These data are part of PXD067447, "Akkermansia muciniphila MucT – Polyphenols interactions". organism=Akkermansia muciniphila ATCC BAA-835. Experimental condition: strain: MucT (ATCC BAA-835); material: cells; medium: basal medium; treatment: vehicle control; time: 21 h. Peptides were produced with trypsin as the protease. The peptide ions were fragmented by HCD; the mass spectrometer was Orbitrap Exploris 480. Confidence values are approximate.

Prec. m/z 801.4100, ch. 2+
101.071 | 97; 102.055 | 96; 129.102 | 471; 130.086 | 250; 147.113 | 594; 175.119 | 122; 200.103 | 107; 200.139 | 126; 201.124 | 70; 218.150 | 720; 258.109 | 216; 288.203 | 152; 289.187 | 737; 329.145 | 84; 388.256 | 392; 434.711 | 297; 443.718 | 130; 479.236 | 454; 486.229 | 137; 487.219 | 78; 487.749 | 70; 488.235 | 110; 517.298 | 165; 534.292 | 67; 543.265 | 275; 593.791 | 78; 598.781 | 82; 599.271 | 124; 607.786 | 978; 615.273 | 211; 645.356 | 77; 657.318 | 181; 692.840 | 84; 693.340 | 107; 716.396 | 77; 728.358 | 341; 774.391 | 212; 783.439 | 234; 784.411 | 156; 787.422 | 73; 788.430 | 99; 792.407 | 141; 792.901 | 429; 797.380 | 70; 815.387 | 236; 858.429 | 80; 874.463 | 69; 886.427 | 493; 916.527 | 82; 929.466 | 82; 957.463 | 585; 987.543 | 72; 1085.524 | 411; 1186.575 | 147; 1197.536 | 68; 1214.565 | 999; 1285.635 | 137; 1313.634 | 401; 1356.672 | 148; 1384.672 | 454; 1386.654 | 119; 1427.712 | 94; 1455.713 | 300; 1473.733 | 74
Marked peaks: 147.113 y1; 218.150 y2; 289.187 y3; 388.256 y4; 517.298 y5; 645.356 y6; 716.396 y7; 874.463 y9; 987.543 y10; 486.229 b4; 615.273 b5; 728.358 b6; 815.387 b7; 886.427 b8; 443.718 b8++; 957.463 b9; 479.236 b9++; 1085.524 b10; 543.265 b10++; 1214.565 b11; 607.786 b11++; 1313.634 b12; 657.318 b12++; 1384.672 b13; 692.840 b13++; 1455.713 b14; 129.102 y1-H2O; 130.086 y1-NH3; 200.139 y2-H2O; 201.124 y2-NH3; 1427.712 y14-H2O; 797.380 b7-H2O; 434.711 b8-H2O++; 1197.536 b11-NH3; 598.781 b11-H2O++; 599.271 b11-NH3++; 858.429 a8; 929.466 a9; 1186.575 a11; 1285.635 a12; 1356.672 a13; 792.407 precursor-H2O++; 792.901 precursor-NH3++; 200.103 internal-AQ; 258.109 internal-QE; 329.145 internal-AQE; 101.071 Q immonium; 102.055 E immonium; 693.340 b13++ iso1
Possible sequences:
#1 REAEELSAAQEVAAK: near certain
Elemental formula: C66H112N20O26
Precursor error: -0.1 ppm
Explained intensity: 88%
Bonds covered: 11 of 14
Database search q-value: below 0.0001
Protein: Large ribosomal subunit protein bL9 (rplI, B2URE5)
Residues: 60-74
Organism: Akkermansia muciniphila
Order not shown by the fragments: R1-E4